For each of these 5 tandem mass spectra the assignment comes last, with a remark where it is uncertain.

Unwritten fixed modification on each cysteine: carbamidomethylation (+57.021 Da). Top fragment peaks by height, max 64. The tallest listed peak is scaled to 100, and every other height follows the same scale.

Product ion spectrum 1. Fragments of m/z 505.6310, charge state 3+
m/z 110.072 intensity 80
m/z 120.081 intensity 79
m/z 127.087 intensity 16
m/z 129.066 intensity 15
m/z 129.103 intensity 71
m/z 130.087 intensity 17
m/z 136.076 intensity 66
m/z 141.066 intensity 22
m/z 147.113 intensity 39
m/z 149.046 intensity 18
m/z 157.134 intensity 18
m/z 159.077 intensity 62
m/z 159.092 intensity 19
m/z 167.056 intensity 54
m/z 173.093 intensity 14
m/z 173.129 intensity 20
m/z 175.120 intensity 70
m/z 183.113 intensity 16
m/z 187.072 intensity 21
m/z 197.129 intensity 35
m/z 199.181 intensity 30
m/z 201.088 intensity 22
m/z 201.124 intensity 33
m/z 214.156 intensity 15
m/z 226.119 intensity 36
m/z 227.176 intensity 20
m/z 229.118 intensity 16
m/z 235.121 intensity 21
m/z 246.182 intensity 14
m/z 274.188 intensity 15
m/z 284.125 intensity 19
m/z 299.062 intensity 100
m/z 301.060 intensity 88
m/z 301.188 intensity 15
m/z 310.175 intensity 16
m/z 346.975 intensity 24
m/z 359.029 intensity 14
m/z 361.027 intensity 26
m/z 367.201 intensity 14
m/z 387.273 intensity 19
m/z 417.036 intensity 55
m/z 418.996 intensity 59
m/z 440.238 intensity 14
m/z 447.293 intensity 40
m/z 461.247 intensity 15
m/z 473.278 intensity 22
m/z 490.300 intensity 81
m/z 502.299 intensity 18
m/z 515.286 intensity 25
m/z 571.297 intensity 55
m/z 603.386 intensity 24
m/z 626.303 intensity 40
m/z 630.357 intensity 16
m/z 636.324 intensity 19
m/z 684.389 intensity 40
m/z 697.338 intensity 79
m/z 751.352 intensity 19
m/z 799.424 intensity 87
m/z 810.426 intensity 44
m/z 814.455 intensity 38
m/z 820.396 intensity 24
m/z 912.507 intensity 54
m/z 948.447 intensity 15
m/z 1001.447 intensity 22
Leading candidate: KIAEELDLITAK(+43.01)K [possible, 40%]
Measured neutral mass: 1513.871 Da
Fragment assignments:
m/z 110.072 intensity 80 ion ?
m/z 120.081 intensity 79 ion ?
m/z 127.087 intensity 16 ion ?
m/z 129.066 intensity 15 ion ?
m/z 129.103 intensity 71 ion y1-H2O
m/z 130.087 intensity 17 ion y1-NH3
m/z 136.076 intensity 66 ion ?
m/z 141.066 intensity 22 ion ?
m/z 147.113 intensity 39 ion y1
m/z 149.046 intensity 18 ion ?
m/z 157.134 intensity 18 ion ?
m/z 159.077 intensity 62 ion ?
m/z 159.092 intensity 19 ion ?
m/z 167.056 intensity 54 ion ?
m/z 173.093 intensity 14 ion ?
m/z 173.129 intensity 20 ion ?
m/z 175.120 intensity 70 ion ?
m/z 183.113 intensity 16 ion ?
m/z 187.072 intensity 21 ion ?
m/z 197.129 intensity 35 ion ?
m/z 199.181 intensity 30 ion ?
m/z 201.088 intensity 22 ion ?
m/z 201.124 intensity 33 ion ?
m/z 214.156 intensity 15 ion ?
m/z 226.119 intensity 36 ion ?
m/z 227.176 intensity 20 ion ?
m/z 229.118 intensity 16 ion ?
m/z 235.121 intensity 21 ion ?
m/z 246.182 intensity 14 ion ?
m/z 274.188 intensity 15 ion ?
m/z 284.125 intensity 19 ion ?
m/z 299.062 intensity 100 ion ?
m/z 301.060 intensity 88 ion ?
m/z 301.188 intensity 15 ion y2-NH3
m/z 310.175 intensity 16 ion ?
m/z 346.975 intensity 24 ion ?
m/z 359.029 intensity 14 ion ?
m/z 361.027 intensity 26 ion ?
m/z 367.201 intensity 14 ion ?
m/z 387.273 intensity 19 ion ?
m/z 417.036 intensity 55 ion ?
m/z 418.996 intensity 59 ion ?
m/z 440.238 intensity 14 ion ?
m/z 447.293 intensity 40 ion ?
m/z 461.247 intensity 15 ion ?
m/z 473.278 intensity 22 ion y4-NH3
m/z 490.300 intensity 81 ion y4
m/z 502.299 intensity 18 ion ?
m/z 515.286 intensity 25 ion ?
m/z 571.297 intensity 55 ion ?
m/z 603.386 intensity 24 ion y5
m/z 626.303 intensity 40 ion ?
m/z 630.357 intensity 16 ion ?
m/z 636.324 intensity 19 ion ?
m/z 684.389 intensity 40 ion b6
m/z 697.338 intensity 79 ion ?
m/z 751.352 intensity 19 ion ?
m/z 799.424 intensity 87 ion b7
m/z 810.426 intensity 44 ion ?
m/z 814.455 intensity 38 ion ?
m/z 820.396 intensity 24 ion ?
m/z 912.507 intensity 54 ion b8
m/z 948.447 intensity 15 ion ?
m/z 1001.447 intensity 22 ion ?

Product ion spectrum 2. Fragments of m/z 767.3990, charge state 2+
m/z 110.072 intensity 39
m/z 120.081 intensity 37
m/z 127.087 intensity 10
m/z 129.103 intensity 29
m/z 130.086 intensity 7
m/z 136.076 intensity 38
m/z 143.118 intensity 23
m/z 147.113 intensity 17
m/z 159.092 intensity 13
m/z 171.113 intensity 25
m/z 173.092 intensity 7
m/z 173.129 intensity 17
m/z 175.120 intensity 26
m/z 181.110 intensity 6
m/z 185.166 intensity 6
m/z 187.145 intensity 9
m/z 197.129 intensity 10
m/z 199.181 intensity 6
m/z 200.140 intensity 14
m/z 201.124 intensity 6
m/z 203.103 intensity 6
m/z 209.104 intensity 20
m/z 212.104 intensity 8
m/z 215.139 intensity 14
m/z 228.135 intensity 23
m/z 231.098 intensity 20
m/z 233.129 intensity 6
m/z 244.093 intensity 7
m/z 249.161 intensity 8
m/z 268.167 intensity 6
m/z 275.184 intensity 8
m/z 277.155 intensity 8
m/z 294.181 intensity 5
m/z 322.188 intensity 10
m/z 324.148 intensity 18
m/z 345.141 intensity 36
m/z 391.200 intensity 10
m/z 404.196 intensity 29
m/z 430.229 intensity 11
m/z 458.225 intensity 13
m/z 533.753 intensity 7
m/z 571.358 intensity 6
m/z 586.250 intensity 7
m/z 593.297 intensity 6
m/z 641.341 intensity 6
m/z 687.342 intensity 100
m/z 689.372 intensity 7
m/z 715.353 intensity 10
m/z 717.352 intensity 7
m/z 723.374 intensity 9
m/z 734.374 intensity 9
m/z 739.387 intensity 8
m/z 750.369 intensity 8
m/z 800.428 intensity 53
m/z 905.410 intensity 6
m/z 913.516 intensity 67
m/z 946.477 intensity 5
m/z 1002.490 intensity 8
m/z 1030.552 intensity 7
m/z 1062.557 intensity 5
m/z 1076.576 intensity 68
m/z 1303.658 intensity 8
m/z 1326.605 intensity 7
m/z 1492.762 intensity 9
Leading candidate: TENLYILPAS(+27.99)QTR [possible, 55%]; else TENLYILPASQT(+27.99)R [unlikely, 30%]
Measured neutral mass: 1532.783 Da
Fragment assignments under the best match:
m/z 110.072 intensity 39 ion ?
m/z 120.081 intensity 37 ion ?
m/z 127.087 intensity 10 ion ?
m/z 129.103 intensity 29 ion ?
m/z 130.086 intensity 7 ion ?
m/z 136.076 intensity 38 ion Y immonium
m/z 143.118 intensity 23 ion ?
m/z 147.113 intensity 17 ion ?
m/z 159.092 intensity 13 ion ?
m/z 171.113 intensity 25 ion ?
m/z 173.092 intensity 7 ion ?
m/z 173.129 intensity 17 ion ?
m/z 175.120 intensity 26 ion y1
m/z 181.110 intensity 6 ion ?
m/z 185.166 intensity 6 ion ?
m/z 187.145 intensity 9 ion ?
m/z 197.129 intensity 10 ion ?
m/z 199.181 intensity 6 ion ?
m/z 200.140 intensity 14 ion internal-NL-CO
m/z 201.124 intensity 6 ion ?
m/z 203.103 intensity 6 ion a2
m/z 209.104 intensity 20 ion ?
m/z 212.104 intensity 8 ion ?
m/z 215.139 intensity 14 ion ?
m/z 228.135 intensity 23 ion internal-NL
m/z 231.098 intensity 20 ion b2
m/z 233.129 intensity 6 ion ?
m/z 244.093 intensity 7 ion internal-EN
m/z 249.161 intensity 8 ion internal-LY-CO
m/z 268.167 intensity 6 ion ?
m/z 275.184 intensity 8 ion ?
m/z 277.155 intensity 8 ion internal-LY
m/z 294.181 intensity 5 ion ?
m/z 322.188 intensity 10 ion ?
m/z 324.148 intensity 18 ion ?
m/z 345.141 intensity 36 ion b3
m/z 391.200 intensity 10 ion internal-NLY
m/z 404.196 intensity 29 ion ?
m/z 430.229 intensity 11 ion a4
m/z 458.225 intensity 13 ion b4
m/z 533.753 intensity 7 ion ?
m/z 571.358 intensity 6 ion ?
m/z 586.250 intensity 7 ion ?
m/z 593.297 intensity 6 ion ?
m/z 641.341 intensity 6 ion ?
m/z 687.342 intensity 100 ion y6
m/z 689.372 intensity 7 ion ?
m/z 715.353 intensity 10 ion ?
m/z 717.352 intensity 7 ion b6-NH3
m/z 723.374 intensity 9 ion ?
m/z 734.374 intensity 9 ion b6
m/z 739.387 intensity 8 ion ?
m/z 750.369 intensity 8 ion ?
m/z 800.428 intensity 53 ion y7
m/z 905.410 intensity 6 ion ?
m/z 913.516 intensity 67 ion y8
m/z 946.477 intensity 5 ion ?
m/z 1002.490 intensity 8 ion ?
m/z 1030.552 intensity 7 ion ?
m/z 1062.557 intensity 5 ion ?
m/z 1076.576 intensity 68 ion y9
m/z 1303.658 intensity 8 ion ?
m/z 1326.605 intensity 7 ion ?
m/z 1492.762 intensity 9 ion ?

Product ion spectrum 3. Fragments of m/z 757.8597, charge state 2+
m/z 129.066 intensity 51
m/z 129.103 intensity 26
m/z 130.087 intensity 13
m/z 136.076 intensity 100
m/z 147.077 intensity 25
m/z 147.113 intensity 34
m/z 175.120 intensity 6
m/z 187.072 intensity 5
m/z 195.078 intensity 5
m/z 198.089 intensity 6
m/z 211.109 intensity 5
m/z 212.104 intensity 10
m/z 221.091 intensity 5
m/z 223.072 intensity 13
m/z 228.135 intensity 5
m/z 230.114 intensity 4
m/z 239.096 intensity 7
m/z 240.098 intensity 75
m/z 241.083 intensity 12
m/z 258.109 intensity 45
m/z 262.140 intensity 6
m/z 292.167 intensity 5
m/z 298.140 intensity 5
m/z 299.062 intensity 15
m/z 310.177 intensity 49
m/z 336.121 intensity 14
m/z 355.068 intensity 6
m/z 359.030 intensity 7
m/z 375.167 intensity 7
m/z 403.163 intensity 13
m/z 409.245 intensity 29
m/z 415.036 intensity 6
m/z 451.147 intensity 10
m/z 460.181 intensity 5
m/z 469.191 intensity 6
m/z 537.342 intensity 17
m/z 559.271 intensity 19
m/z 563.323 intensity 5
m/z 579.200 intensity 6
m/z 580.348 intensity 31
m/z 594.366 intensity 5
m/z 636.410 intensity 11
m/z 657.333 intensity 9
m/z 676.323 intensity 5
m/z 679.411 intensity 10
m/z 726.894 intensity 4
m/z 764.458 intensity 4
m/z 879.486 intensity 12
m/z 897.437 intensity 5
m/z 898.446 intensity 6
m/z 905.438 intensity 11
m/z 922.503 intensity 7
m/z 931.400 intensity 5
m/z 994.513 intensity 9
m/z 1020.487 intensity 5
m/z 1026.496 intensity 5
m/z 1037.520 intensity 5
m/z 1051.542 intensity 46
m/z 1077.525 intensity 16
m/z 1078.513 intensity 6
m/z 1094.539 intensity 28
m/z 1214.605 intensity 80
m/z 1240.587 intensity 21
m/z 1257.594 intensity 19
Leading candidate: EQYGDDQVK(+43.01)VYK [probable, 90%]
Modifications: carbamylation on K9 | Calculated monoisotopic mass: 1513.7049 Da | Backbone bonds with an ion: 9 of 11 | Measured neutral mass: 1513.705 Da | Residues the ladder does not order: E1-Q2, D6-Q7
Fragment assignments:
m/z 129.066 intensity 51 ion ?
m/z 129.103 intensity 26 ion y1-H2O
m/z 130.087 intensity 13 ion y1-NH3
m/z 136.076 intensity 100 ion Y immonium
m/z 147.077 intensity 25 ion ?
m/z 147.113 intensity 34 ion y1
m/z 175.120 intensity 6 ion ?
m/z 187.072 intensity 5 ion ?
m/z 195.078 intensity 5 ion ?
m/z 198.089 intensity 6 ion ?
m/z 211.109 intensity 5 ion ?
m/z 212.104 intensity 10 ion ?
m/z 221.091 intensity 5 ion internal-YG
m/z 223.072 intensity 13 ion ?
m/z 228.135 intensity 5 ion internal-QV
m/z 230.114 intensity 4 ion a2
m/z 239.096 intensity 7 ion ?
m/z 240.098 intensity 75 ion b2-H2O
m/z 241.083 intensity 12 ion b2-NH3
m/z 258.109 intensity 45 ion b2
m/z 262.140 intensity 6 ion ?
m/z 292.167 intensity 5 ion y2-H2O
m/z 298.140 intensity 5 ion ?
m/z 299.062 intensity 15 ion ?
m/z 310.177 intensity 49 ion y2
m/z 336.121 intensity 14 ion internal-YGD
m/z 355.068 intensity 6 ion ?
m/z 359.030 intensity 7 ion ?
m/z 375.167 intensity 7 ion ?
m/z 403.163 intensity 13 ion b3-H2O
m/z 409.245 intensity 29 ion y3
m/z 415.036 intensity 6 ion ?
m/z 451.147 intensity 10 ion internal-YGDD
m/z 460.181 intensity 5 ion b4-H2O
m/z 469.191 intensity 6 ion ?
m/z 537.342 intensity 17 ion ?
m/z 559.271 intensity 19 ion ?
m/z 563.323 intensity 5 ion y4-NH3
m/z 579.200 intensity 6 ion ?
m/z 580.348 intensity 31 ion y4
m/z 594.366 intensity 5 ion ?
m/z 636.410 intensity 11 ion ?
m/z 657.333 intensity 9 ion ?
m/z 676.323 intensity 5 ion ?
m/z 679.411 intensity 10 ion y5
m/z 726.894 intensity 4 ion ?
m/z 764.458 intensity 4 ion ?
m/z 879.486 intensity 12 ion ?
m/z 897.437 intensity 5 ion ?
m/z 898.446 intensity 6 ion ?
m/z 905.438 intensity 11 ion ?
m/z 922.503 intensity 7 ion y7
m/z 931.400 intensity 5 ion ?
m/z 994.513 intensity 9 ion ?
m/z 1020.487 intensity 5 ion y8-NH3
m/z 1026.496 intensity 5 ion ?
m/z 1037.520 intensity 5 ion y8
m/z 1051.542 intensity 46 ion ?
m/z 1077.525 intensity 16 ion y9-NH3
m/z 1078.513 intensity 6 ion ?
m/z 1094.539 intensity 28 ion y9
m/z 1214.605 intensity 80 ion ?
m/z 1240.587 intensity 21 ion y10-NH3
m/z 1257.594 intensity 19 ion y10

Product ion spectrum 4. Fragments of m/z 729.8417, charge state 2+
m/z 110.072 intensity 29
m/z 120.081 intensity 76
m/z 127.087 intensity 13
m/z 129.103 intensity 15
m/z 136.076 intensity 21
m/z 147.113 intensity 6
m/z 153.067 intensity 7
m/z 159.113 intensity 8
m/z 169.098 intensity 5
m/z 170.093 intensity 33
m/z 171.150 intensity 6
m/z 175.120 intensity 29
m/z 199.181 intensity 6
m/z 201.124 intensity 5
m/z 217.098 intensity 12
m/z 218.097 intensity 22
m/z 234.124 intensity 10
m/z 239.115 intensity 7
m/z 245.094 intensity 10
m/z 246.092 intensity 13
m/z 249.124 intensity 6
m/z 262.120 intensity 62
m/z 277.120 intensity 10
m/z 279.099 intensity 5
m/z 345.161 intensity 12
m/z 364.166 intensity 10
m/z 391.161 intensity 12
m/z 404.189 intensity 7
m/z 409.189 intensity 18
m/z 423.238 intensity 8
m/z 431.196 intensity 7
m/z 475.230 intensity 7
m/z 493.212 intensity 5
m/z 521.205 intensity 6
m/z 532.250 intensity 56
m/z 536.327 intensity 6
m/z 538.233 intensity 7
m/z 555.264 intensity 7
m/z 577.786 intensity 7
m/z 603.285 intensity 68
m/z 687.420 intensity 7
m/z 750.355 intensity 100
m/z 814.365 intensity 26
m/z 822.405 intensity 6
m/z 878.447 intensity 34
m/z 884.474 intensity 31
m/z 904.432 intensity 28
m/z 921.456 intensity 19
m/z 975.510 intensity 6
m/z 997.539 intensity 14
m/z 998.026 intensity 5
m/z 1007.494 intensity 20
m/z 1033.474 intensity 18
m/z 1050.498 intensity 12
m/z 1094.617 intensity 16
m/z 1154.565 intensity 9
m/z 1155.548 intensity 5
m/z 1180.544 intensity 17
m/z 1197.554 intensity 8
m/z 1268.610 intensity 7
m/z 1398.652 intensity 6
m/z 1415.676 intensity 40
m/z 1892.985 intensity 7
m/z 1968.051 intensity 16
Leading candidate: FNFEK(+43.01)FAGANDR [probable, 90%]
Modifications: carbamylation on K5 | Calculated monoisotopic mass: 1457.6688 Da | Backbone bonds with an ion: 9 of 11 | Measured neutral mass: 1457.669 Da | Residues the ladder does not order: F1-N2, N10-D11
Fragment assignments:
m/z 110.072 intensity 29 ion ?
m/z 120.081 intensity 76 ion F immonium
m/z 127.087 intensity 13 ion ?
m/z 129.103 intensity 15 ion ?
m/z 136.076 intensity 21 ion ?
m/z 147.113 intensity 6 ion ?
m/z 153.067 intensity 7 ion ?
m/z 159.113 intensity 8 ion ?
m/z 169.098 intensity 5 ion ?
m/z 170.093 intensity 33 ion ?
m/z 171.150 intensity 6 ion ?
m/z 175.120 intensity 29 ion y1
m/z 199.181 intensity 6 ion ?
m/z 201.124 intensity 5 ion ?
m/z 217.098 intensity 12 ion ?
m/z 218.097 intensity 22 ion ?
m/z 234.124 intensity 10 ion a2
m/z 239.115 intensity 7 ion ?
m/z 245.094 intensity 10 ion b2-NH3
m/z 246.092 intensity 13 ion ?
m/z 249.124 intensity 6 ion internal-FE-CO
m/z 262.120 intensity 62 ion b2
m/z 277.120 intensity 10 ion internal-FE
m/z 279.099 intensity 5 ion ?
m/z 345.161 intensity 12 ion ?
m/z 364.166 intensity 10 ion ?
m/z 391.161 intensity 12 ion internal-NFE
m/z 404.189 intensity 7 ion y3
m/z 409.189 intensity 18 ion b3
m/z 423.238 intensity 8 ion ?
m/z 431.196 intensity 7 ion ?
m/z 475.230 intensity 7 ion y4
m/z 493.212 intensity 5 ion ?
m/z 521.205 intensity 6 ion b4-NH3
m/z 532.250 intensity 56 ion y5
m/z 536.327 intensity 6 ion ?
m/z 538.233 intensity 7 ion b4
m/z 555.264 intensity 7 ion ?
m/z 577.786 intensity 7 ion ?
m/z 603.285 intensity 68 ion y6
m/z 687.420 intensity 7 ion ?
m/z 750.355 intensity 100 ion y7
m/z 814.365 intensity 26 ion ?
m/z 822.405 intensity 6 ion ?
m/z 878.447 intensity 34 ion ?
m/z 884.474 intensity 31 ion ?
m/z 904.432 intensity 28 ion y8-NH3
m/z 921.456 intensity 19 ion y8
m/z 975.510 intensity 6 ion ?
m/z 997.539 intensity 14 ion ?
m/z 998.026 intensity 5 ion ?
m/z 1007.494 intensity 20 ion ?
m/z 1033.474 intensity 18 ion y9-NH3
m/z 1050.498 intensity 12 ion y9
m/z 1094.617 intensity 16 ion ?
m/z 1154.565 intensity 9 ion ?
m/z 1155.548 intensity 5 ion ?
m/z 1180.544 intensity 17 ion y10-NH3
m/z 1197.554 intensity 8 ion ?
m/z 1268.610 intensity 7 ion ?
m/z 1398.652 intensity 6 ion ?
m/z 1415.676 intensity 40 ion ?
m/z 1892.985 intensity 7 ion ?
m/z 1968.051 intensity 16 ion ?

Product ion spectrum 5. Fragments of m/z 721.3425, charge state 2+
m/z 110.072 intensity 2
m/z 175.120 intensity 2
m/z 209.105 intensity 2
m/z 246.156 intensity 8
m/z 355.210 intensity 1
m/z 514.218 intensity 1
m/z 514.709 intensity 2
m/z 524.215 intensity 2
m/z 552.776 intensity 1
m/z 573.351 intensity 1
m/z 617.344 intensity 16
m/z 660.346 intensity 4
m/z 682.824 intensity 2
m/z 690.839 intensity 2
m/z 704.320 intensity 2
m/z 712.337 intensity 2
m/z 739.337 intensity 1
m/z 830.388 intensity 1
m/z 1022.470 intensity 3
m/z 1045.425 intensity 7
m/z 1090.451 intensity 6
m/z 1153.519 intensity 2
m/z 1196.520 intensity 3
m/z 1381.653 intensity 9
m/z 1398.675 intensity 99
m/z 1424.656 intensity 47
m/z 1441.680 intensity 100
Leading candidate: HAESK(+43.01)ADREEAR [unlikely, 35%]
Measured neutral mass: 1440.670 Da
Fragment assignments:
m/z 110.072 intensity 2 ion H immonium
m/z 175.120 intensity 2 ion y1
m/z 209.105 intensity 2 ion b2
m/z 246.156 intensity 8 ion y2
m/z 355.210 intensity 1 ion ?
m/z 514.218 intensity 1 ion ?
m/z 514.709 intensity 2 ion ?
m/z 524.215 intensity 2 ion ?
m/z 552.776 intensity 1 ion y9^2+
m/z 573.351 intensity 1 ion ?
m/z 617.344 intensity 16 ion ?
m/z 660.346 intensity 4 ion y5
m/z 682.824 intensity 2 ion ?
m/z 690.839 intensity 2 ion ?
m/z 704.320 intensity 2 ion ?
m/z 712.337 intensity 2 ion parent-H2O^2+
m/z 739.337 intensity 1 ion ?
m/z 830.388 intensity 1 ion ?
m/z 1022.470 intensity 3 ion ?
m/z 1045.425 intensity 7 ion ?
m/z 1090.451 intensity 6 ion ?
m/z 1153.519 intensity 2 ion ?
m/z 1196.520 intensity 3 ion b10
m/z 1381.653 intensity 9 ion ?
m/z 1398.675 intensity 99 ion ?
m/z 1424.656 intensity 47 ion ?
m/z 1441.680 intensity 100 ion parent

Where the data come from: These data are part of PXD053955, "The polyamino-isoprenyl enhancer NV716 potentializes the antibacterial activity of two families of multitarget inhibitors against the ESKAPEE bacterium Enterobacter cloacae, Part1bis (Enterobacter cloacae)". The sample under study is from Enterobacter cloacae. Enzyme used for proteolysis: trypsin. What were the spectra measured on? Q Exactive Plus. Processing: isotope clusters collapsed and converted to charge 1; other peaks left as measured.